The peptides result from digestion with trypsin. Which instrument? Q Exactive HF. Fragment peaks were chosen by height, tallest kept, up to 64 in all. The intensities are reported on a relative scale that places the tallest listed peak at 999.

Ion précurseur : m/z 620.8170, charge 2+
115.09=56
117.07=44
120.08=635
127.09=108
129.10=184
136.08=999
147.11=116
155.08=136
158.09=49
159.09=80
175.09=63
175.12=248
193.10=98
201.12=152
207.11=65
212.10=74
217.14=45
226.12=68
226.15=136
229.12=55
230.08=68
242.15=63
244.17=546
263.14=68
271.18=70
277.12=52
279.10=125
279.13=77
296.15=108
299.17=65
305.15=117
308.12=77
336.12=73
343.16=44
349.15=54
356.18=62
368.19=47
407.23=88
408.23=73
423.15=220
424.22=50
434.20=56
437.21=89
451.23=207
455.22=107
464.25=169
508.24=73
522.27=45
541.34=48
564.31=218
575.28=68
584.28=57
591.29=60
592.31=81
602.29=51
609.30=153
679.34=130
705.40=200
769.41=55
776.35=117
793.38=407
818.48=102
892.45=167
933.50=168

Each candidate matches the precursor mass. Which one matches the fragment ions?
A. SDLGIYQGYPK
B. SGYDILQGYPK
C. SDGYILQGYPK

Candidate B: SGYDILQGYPK. Matched b and y fragment ions: 5 for A, 10 for B and 8 for C.

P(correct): 0.90
Annotated peaks: a2 (117.07), y1-18 (129.10), immonium Y (136.08), y1 (147.11), y2-18 (226.15), y2 (244.17), int LQG (299.17), b3 (308.12), int GYD (336.12), int QGY (349.15), y3 (407.23), b4 (423.15), y4 (464.25), y5-17 (575.28), y5 (592.31), y6 (705.40), y7 (818.48), y8 (933.50)